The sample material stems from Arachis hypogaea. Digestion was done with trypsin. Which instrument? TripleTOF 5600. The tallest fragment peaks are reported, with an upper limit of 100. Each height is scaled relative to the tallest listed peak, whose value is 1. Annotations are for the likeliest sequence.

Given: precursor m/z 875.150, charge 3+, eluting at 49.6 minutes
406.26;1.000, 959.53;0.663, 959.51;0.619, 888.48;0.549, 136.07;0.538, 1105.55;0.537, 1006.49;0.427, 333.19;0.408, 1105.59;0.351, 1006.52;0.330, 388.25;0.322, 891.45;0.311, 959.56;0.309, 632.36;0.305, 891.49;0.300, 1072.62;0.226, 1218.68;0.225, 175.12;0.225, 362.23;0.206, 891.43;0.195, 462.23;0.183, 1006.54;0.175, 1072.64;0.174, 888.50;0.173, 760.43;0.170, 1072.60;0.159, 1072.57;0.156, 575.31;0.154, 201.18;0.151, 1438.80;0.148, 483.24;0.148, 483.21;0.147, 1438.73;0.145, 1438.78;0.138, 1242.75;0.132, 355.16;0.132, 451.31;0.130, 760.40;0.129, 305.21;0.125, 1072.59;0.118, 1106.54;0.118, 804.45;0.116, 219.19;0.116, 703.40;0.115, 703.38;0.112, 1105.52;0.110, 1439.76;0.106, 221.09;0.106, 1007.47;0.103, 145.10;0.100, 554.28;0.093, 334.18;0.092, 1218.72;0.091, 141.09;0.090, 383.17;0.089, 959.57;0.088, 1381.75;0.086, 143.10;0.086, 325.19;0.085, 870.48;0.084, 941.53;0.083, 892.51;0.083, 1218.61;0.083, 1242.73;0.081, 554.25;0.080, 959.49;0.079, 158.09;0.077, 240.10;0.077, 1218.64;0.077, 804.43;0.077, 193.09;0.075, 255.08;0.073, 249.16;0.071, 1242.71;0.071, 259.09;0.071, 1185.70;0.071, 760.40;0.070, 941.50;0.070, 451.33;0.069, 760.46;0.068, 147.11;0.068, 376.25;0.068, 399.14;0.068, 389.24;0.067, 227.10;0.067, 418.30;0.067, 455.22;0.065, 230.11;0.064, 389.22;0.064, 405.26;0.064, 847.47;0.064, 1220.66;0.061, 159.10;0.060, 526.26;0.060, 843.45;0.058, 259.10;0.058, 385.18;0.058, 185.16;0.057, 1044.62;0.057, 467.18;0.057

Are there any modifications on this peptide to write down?
Yes. Mods: an iTRAQ 8-plex tag on the N-terminus.

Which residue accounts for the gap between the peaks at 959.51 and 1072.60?
The gap amounts to 113.09; the matching residue is leucine or isoleucine (L/I) at residue mass 113.08.

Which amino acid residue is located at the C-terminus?
The residue is arginine (R).

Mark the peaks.
175.12: y1; 333.19: y3; 462.23: y4; 575.31: y5; 703.38: y6; 804.43: y7; 891.45: y8; 1006.49: y9; 1105.55: y10; 1218.64: y11; 1438.73: y13; 406.26: b1; 632.36: b3; 760.40: b4; 888.48: b5; 959.51: b6; 1072.60: b7; 1185.70: b8; 1242.71: b9; 870.48: b5-H2O; 941.50: b6-H2O; 334.18: int LGY; 355.16: int PEQ

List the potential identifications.
1. [iTRAQ8plex]-TPEQQALLGYLVDSTQIEGTR 99%

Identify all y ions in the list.
y1, y3, y4, y5, y6, y7, y8, y9, y10, y11 and y13.

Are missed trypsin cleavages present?
No missed sites.